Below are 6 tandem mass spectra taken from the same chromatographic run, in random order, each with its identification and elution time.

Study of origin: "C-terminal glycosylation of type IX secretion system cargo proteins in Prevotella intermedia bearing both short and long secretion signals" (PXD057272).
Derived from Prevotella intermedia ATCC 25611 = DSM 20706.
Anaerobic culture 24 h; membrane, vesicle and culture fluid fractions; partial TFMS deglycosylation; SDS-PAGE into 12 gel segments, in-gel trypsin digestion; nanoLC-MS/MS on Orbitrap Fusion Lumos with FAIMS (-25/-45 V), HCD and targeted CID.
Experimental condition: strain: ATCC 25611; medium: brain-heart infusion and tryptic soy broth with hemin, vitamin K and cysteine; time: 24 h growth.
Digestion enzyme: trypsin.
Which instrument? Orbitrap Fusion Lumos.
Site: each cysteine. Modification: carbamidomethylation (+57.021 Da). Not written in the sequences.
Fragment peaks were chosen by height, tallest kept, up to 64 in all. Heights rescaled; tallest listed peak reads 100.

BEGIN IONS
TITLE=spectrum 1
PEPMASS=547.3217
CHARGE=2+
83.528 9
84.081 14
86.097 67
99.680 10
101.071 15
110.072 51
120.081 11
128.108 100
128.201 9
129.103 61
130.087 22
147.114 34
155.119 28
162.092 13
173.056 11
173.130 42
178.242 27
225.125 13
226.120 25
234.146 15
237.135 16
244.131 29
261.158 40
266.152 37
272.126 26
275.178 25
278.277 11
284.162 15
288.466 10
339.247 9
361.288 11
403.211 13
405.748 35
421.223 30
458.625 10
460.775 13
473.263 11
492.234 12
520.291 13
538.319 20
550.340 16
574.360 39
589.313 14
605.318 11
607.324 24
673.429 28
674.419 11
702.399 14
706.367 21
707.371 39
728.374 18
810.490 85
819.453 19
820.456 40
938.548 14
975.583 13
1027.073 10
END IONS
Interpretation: [Acetyl]-IQHVSLINK - 0.85
Ions assigned:
* 84.081 = immonium K-NH3
* 86.097 = immonium L/I
* 101.071 = immonium Q
* 110.072 = immonium H
* 128.108 = a1
* 129.103 = y1-H2O
* 130.087 = y1-NH3
* 147.114 = y1
* 237.135 = internal-HV
* 244.131 = y2-NH3
* 261.158 = y2
* 266.152 = b2-H2O
* 284.162 = b2
* 403.211 = b3-H2O
* 405.748 = y7++
* 421.223 = b3
* 460.775 = y8-H2O++
* 520.291 = b4
* 538.319 = parent-H2O++
* 574.360 = y5
* 589.313 = b5-H2O
* 607.324 = b5
* 673.429 = y6
* 702.399 = b6-H2O
* 810.490 = y7
* 938.548 = y8
Elution time: 32.2 minutes

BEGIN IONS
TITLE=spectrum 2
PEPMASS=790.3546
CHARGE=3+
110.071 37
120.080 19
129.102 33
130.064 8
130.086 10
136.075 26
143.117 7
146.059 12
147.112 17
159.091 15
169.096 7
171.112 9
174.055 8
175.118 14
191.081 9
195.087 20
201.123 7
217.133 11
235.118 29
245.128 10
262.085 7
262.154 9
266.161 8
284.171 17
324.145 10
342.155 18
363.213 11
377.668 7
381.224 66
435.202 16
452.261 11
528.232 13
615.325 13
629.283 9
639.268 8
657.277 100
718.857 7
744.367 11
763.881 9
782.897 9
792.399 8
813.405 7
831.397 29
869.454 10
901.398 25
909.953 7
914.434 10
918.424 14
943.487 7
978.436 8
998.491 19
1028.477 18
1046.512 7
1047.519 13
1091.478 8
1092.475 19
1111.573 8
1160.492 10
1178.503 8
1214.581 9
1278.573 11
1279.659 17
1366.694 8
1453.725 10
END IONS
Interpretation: HGFWEPFW[Trp->Kynurenin]SVNM[Oxidation]SEYAPHK - 0.90
Ions assigned:
* 110.071 = immonium H
* 120.080 = immonium F
* 129.102 = y1-H2O
* 130.086 = y1-NH3
* 136.075 = immonium Y
* 147.112 = y1
* 159.091 = immonium W
* 169.096 = internal-AP
* 195.087 = b2
* 217.133 = internal-PF-CO
* 235.118 = internal-PH
* 245.128 = internal-PF
* 262.085 = internal-NM[Oxidation]
* 266.161 = y2-H2O
* 284.171 = y2
* 324.145 = b3-H2O
* 342.155 = b3
* 363.213 = y3-H2O
* 377.668 = b6++
* 381.224 = y3
* 435.202 = internal-PFW[Trp->Kynurenin]
* 452.261 = y4
* 528.232 = b4
* 615.325 = y5
* 629.283 = a5
* 639.268 = b5-H2O
* 657.277 = b5
* 744.367 = y6
* 831.397 = y7
* 901.398 = b7
* 914.434 = y8-CH4SO
* 978.436 = y8
* 1028.477 = y9-CH4SO
* 1091.478 = b8
* 1092.475 = y9
* 1160.492 = b9-H2O
* 1178.503 = b9
* 1214.581 = y11-CH4SO
* 1278.573 = y11
Elution time: 41.7 minutes

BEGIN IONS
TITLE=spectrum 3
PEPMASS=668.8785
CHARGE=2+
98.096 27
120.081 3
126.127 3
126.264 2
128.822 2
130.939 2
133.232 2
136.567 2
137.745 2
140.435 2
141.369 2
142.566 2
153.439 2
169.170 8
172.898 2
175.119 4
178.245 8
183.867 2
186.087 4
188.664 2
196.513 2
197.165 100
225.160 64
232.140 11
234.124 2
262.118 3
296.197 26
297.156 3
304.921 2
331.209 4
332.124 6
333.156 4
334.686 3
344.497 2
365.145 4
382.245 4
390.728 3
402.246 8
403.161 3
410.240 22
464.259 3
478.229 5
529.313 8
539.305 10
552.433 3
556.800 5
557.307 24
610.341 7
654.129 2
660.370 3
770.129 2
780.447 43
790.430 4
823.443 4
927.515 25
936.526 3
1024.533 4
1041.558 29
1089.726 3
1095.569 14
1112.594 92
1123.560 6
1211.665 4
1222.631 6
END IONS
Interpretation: [Delta:H(2)C(2)]-VVANFLGAHAVGR - 0.85
Ions assigned:
* 98.096 = a1
* 120.081 = immonium F
* 175.119 = y1
* 186.087 = internal-AN
* 197.165 = a2
* 225.160 = b2
* 232.140 = y2
* 234.124 = internal-NF-CO
* 262.118 = internal-NF
* 296.197 = b3
* 331.209 = y3
* 333.156 = internal-ANF
* 382.245 = a4
* 390.728 = y8++
* 402.246 = y4
* 410.240 = b4
* 464.259 = y9++
* 529.313 = a5
* 539.305 = y5
* 556.800 = y11++
* 557.307 = b5
* 610.341 = y6
* 660.370 = parent-NH3++
* 780.447 = y8
* 927.515 = y9
* 1024.533 = y10-NH3
* 1041.558 = y10
* 1095.569 = y11-NH3
* 1112.594 = y11
* 1211.665 = y12
Elution time: 45.2 minutes

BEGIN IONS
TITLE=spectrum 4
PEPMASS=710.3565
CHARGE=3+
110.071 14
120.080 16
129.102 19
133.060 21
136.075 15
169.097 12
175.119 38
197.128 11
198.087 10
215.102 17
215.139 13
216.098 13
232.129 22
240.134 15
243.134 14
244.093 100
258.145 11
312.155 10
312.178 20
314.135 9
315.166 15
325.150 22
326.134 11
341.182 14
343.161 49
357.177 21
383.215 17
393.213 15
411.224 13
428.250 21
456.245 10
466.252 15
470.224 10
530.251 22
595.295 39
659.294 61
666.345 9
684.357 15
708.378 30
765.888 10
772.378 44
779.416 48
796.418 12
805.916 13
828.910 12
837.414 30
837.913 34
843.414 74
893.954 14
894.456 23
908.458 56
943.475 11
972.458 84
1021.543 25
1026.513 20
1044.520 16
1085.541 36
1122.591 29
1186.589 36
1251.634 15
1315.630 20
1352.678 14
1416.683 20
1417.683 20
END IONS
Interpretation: VN[Deamidated]QIGSLTETLEAIEM[Oxidation]AHR - 0.95
Ions assigned:
* 110.071 = immonium H
* 175.119 = y1
* 197.128 = internal-LT-H2O
* 215.102 = b2
* 215.139 = internal-LT
* 216.098 = internal-N[Deamidated]Q-CO
* 240.134 = internal-IGS-H2O
* 243.134 = internal-LE
* 244.093 = internal-N[Deamidated]Q
* 258.145 = internal-IGS
* 312.178 = y2
* 315.166 = a3
* 325.150 = b3-H2O
* 326.134 = b3-NH3
* 343.161 = b3
* 357.177 = internal-N[Deamidated]QI
* 383.215 = y3
* 428.250 = a4
* 456.245 = b4
* 466.252 = y4-CH4SO
* 530.251 = y4
* 595.295 = y5-CH4SO
* 659.294 = y5
* 708.378 = y6-CH4SO
* 772.378 = y6
* 779.416 = y7-CH4SO
* 796.418 = b8-H2O
* 837.414 = y15++
* 837.913 = y15++ iso1
* 843.414 = y7
* 893.954 = y16++
* 894.456 = y16++ iso1
* 908.458 = y8-CH4SO
* 943.475 = b9
* 972.458 = y8
* 1021.543 = y9-CH4SO
* 1026.513 = b10-H2O
* 1044.520 = b10
* 1085.541 = y9
* 1122.591 = y10-CH4SO
* 1186.589 = y10
* 1251.634 = y11-CH4SO
* 1315.630 = y11
* 1352.678 = y12-CH4SO
* 1416.683 = y12
* 1417.683 = y12 iso1
Elution time: 51.6 minutes

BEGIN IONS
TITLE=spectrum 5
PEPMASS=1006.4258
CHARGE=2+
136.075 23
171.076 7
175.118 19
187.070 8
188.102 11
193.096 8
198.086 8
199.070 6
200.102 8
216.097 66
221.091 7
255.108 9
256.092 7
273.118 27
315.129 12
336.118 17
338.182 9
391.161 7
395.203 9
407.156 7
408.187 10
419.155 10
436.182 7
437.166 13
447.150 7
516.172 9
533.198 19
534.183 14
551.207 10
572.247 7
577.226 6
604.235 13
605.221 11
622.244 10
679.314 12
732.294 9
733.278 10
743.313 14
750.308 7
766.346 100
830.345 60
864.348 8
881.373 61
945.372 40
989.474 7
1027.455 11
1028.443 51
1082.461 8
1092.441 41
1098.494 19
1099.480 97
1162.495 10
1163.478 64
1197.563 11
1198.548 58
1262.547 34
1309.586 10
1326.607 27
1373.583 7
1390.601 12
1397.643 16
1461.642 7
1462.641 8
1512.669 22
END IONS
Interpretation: NTGYDAQVAFN[Deamidated]SGNSM[Oxidation]YR - 0.99
Ions assigned:
* 136.075 = immonium Y
* 175.118 = y1
* 187.070 = internal-DA
* 188.102 = a2
* 193.096 = internal-GY-CO
* 198.086 = b2-H2O
* 199.070 = b2-NH3
* 200.102 = internal-AQ
* 216.097 = b2
* 221.091 = internal-GY
* 255.108 = b3-H2O
* 256.092 = b3-NH3
* 273.118 = b3
* 315.129 = internal-DAQ
* 336.118 = internal-GYD
* 338.182 = y2
* 407.156 = internal-GYDA
* 408.187 = a4
* 419.155 = b4-NH3
* 436.182 = b4
* 437.166 = internal-TGYD
* 533.198 = b5-H2O
* 534.183 = b5-NH3
* 551.207 = b5
* 572.247 = y4
* 604.235 = b6-H2O
* 605.221 = b6-NH3
* 622.244 = b6
* 679.314 = y6-CH4SO
* 732.294 = b7-H2O
* 733.278 = b7-NH3
* 743.313 = y6
* 750.308 = b7
* 766.346 = y7-CH4SO
* 830.345 = y7
* 881.373 = y8-CH4SO
* 945.372 = y8
* 1028.443 = y9-CH4SO
* 1092.441 = y9
* 1099.480 = y10-CH4SO
* 1163.478 = y10
* 1198.548 = y11-CH4SO
* 1262.547 = y11
* 1326.607 = y12-CH4SO
* 1373.583 = y12-NH3
* 1390.601 = y12
* 1397.643 = y13-CH4SO
* 1461.642 = y13
* 1462.641 = y13 iso1
* 1512.669 = y14-CH4SO
Elution time: 34.9 minutes

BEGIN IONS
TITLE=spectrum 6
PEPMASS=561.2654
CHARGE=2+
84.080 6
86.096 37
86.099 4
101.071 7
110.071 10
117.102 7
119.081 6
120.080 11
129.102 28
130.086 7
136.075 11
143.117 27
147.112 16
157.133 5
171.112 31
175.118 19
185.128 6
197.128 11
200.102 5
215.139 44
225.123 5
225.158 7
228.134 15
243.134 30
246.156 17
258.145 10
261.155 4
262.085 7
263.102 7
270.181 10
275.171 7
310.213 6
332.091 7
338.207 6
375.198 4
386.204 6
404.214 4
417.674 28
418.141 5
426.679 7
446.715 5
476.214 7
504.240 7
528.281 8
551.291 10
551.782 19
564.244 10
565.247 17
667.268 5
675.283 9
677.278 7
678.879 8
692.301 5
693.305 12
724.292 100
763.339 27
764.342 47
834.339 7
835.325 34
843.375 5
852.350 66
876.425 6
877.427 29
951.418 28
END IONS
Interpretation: GLVQGM[Dioxidation]EEAR - 0.90
Ions assigned:
* 86.096 = immonium L/I
* 101.071 = immonium Q
* 143.117 = a2
* 171.112 = b2
* 175.118 = y1
* 228.134 = internal-VQ
* 246.156 = y2
* 270.181 = b3
* 375.198 = y3
* 417.674 = y7-H2O++
* 426.679 = y7++
* 476.214 = y8++
* 504.240 = y4
* 667.268 = y5
* 724.292 = y6
* 834.339 = y7-H2O
* 835.325 = y7-NH3
* 852.350 = y7
* 951.418 = y8
Elution time: 23.1 minutes